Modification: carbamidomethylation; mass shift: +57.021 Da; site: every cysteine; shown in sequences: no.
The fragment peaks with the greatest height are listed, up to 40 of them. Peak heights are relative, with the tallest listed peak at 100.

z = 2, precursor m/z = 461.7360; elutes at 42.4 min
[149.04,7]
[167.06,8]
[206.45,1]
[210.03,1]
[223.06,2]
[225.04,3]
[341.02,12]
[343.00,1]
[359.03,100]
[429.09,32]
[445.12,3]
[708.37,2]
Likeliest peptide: DVAIDFSR 0.60
Annotation:
m/z 708.37: y6

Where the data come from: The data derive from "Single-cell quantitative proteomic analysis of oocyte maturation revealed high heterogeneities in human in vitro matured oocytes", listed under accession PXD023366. organism=Homo sapiens. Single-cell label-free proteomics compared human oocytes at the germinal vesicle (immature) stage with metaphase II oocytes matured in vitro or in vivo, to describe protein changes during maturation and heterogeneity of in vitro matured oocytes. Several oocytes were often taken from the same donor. The enzyme used for digestion was trypsin. These are HCD spectra acquired on Q Exactive HF.